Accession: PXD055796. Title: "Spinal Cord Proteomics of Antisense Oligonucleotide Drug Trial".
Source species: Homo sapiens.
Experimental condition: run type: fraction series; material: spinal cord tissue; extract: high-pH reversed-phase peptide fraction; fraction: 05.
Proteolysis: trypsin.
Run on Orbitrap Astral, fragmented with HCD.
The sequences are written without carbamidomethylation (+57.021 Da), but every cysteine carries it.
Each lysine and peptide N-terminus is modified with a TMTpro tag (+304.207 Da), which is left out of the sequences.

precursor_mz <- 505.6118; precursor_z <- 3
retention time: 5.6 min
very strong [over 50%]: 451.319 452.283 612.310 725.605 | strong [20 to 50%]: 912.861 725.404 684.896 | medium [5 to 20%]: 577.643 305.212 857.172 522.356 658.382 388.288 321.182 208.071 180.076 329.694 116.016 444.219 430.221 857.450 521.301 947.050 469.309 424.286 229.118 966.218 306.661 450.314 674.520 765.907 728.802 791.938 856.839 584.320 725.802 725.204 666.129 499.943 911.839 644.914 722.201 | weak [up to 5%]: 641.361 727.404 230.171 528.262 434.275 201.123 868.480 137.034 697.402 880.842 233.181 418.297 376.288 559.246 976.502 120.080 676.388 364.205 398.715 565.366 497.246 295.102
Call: FCLD[Dehydrated]NGAK - 85%; alternatively another sequence or form - 15%
Modified residues: dehydration on D4
Calculated monoisotopic mass: 1513.8208 Da
Bonds covered: 4 of 7
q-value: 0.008
Protein: Phosphoglycerate kinase 1 (PGK1, P00558)
Protein positions: 49-56
Order not fixed by the main ion series: L3-G6
Annotation: 451.32 = y1, 452.28 = b1, 612.31 = b2, 305.21 = whole tag, 522.36 = y2, 424.29 = a1, 584.32 = a2, 499.94 = prec-NH3^3+, 697.40 = a3, 120.08 = immonium F, 676.39 = y4-NH3